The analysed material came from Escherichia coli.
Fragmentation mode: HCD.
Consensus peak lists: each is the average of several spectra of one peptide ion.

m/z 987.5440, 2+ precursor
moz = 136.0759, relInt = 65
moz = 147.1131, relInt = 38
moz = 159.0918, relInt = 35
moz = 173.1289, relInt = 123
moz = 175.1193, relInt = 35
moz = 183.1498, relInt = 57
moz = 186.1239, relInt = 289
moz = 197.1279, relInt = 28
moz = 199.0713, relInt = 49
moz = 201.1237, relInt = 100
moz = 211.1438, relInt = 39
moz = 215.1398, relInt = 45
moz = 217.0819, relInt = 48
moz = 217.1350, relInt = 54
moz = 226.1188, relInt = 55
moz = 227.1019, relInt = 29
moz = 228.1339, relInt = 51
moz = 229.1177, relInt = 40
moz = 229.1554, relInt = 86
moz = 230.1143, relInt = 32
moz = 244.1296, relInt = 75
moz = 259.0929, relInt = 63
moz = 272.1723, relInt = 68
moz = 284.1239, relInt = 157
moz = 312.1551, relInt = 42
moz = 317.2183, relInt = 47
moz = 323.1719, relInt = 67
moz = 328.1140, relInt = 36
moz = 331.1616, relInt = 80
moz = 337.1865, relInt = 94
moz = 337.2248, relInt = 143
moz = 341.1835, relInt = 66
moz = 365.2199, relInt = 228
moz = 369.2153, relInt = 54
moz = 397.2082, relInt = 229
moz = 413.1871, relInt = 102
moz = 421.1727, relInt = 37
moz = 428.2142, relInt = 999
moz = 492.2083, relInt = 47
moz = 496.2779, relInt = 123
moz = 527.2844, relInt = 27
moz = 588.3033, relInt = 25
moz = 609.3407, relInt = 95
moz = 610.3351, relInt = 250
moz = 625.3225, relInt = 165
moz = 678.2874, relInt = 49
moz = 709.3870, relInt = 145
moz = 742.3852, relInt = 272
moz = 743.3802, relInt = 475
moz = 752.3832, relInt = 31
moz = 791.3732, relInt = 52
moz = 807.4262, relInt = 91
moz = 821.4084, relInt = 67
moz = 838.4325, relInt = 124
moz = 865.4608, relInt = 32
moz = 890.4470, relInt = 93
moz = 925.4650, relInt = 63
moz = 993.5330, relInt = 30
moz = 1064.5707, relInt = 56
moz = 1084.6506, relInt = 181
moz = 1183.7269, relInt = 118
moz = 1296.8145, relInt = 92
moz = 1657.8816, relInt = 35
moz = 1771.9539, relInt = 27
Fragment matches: 147.1131 = y1, 317.2183 = y3, 1084.6506 = y11, 1183.7269 = y12, 1296.8145 = y13, 421.1727 = b4, 492.2083 = b5, 678.2874 = b6, 791.3732 = b7, 890.4470 = b8, 1657.8816 = b16, 186.1239 = y2-H2O, 136.0759 = imm. Y, 159.0918 = imm. W
Top hit: AGYEAWLVGGGVRDLLLGK
Posterior probability: 90%
Calculated mass: 1973.0734 Da
Share of listed intensity explained: 18%
Bonds covered: 7 of 18
Organism: Escherichia coli